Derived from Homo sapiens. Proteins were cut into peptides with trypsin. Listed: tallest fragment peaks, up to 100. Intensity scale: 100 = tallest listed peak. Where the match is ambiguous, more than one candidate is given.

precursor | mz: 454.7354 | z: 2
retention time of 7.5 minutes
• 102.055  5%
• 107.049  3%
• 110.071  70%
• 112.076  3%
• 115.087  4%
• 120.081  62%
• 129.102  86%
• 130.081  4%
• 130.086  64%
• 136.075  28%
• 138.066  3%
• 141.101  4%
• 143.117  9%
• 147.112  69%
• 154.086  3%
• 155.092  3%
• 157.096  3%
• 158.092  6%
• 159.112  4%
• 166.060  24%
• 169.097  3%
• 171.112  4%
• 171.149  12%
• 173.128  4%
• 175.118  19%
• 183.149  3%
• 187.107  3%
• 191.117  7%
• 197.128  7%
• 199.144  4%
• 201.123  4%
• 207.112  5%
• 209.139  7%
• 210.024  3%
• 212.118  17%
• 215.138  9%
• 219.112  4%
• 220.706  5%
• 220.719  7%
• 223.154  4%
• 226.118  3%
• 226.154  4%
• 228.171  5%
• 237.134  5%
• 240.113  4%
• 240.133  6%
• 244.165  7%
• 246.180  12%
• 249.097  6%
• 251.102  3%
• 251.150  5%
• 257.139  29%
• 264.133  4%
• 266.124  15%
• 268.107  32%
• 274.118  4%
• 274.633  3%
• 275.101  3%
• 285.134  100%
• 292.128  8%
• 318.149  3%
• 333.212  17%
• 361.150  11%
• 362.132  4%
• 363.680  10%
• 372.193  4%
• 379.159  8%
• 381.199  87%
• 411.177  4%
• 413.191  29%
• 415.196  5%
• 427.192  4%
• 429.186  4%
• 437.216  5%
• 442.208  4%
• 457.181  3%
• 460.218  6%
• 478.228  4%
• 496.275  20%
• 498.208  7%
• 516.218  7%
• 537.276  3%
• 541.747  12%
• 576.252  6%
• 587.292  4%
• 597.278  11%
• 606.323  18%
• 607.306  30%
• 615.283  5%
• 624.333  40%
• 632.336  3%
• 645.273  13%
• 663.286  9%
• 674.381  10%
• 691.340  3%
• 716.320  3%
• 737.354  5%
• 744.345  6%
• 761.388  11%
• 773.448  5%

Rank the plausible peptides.
FHQYSVK, 99%

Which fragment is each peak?
Imm-H at 110.071; Imm-F at 120.081; y1-H2O at 129.102; y1-NH3 at 130.086; Imm-Y at 136.075; y1 at 147.112; internal SV-CO at 159.112; internal SV-H2O at 169.097; internal SV at 187.107; y2-H2O at 228.171; y2 at 246.180; internal YS at 251.102; a2 at 257.139; internal QY-CO at 264.133; internal HQ at 266.124; b2 at 285.134; internal QY at 292.128; y3 at 333.212; internal QYS-H2O at 361.150; y6-H2O 2+ at 372.193; internal QYS at 379.159; y6 2+ at 381.199; b3 at 413.191; internal HQY at 429.186; internal QYSV at 478.228; y4 at 496.275; internal HQYS at 516.218; b4 at 576.252; y5-H2O at 606.323; y5-NH3 at 607.306; y5 at 624.333; b5-H2O at 645.273; b5 at 663.286; b6-H2O at 744.345; y6 at 761.388

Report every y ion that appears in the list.
y1, y2, y3, y4, y5 and y6.

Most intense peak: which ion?
The peak at m/z 285.134 is the ion b2, which here means the first 2 residues (FH), charge 1+.